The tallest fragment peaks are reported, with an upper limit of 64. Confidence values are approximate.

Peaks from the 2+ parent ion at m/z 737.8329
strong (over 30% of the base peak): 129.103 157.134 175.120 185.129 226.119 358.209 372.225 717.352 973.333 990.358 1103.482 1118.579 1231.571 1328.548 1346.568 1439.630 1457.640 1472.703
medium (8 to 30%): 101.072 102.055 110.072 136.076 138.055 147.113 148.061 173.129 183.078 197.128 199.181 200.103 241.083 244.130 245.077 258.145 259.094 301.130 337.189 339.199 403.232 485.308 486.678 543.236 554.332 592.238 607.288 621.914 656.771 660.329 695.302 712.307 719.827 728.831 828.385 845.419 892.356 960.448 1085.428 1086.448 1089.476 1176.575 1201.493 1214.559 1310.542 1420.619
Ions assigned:
147.113	y1
372.225	y3
485.308	y4
695.302	y6
1231.571	y11
990.358	b9
1328.548	b12
129.103	y1-H2O
258.145	y2-NH3
1214.559	y11-NH3
607.288	y11-H2O^2
973.333	b9-NH3
486.678	b9-H2O^2
1085.428	b10-H2O
592.238	b11-NH3^2
1310.542	b12-H2O
101.072	a1
728.831	precursor-H2O^2
110.072	imm H
Match: QDAQSLHGDIPQK and a calcium ion in place of two protons (+37.947 Da), position not fixed by the fragments
How sure: about even, 40%

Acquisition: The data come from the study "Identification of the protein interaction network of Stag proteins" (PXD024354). Species sampled: Homo sapiens. Sample details: strain: HCT116 RAD21-mAID-mClover OsTIR1; material: chromatin-bound protein immunoprecipitate. Cleavage enzyme: trypsin. Acquisition was done on Q Exactive. Fragments with a clear isotope pattern were recalculated as singly charged ions.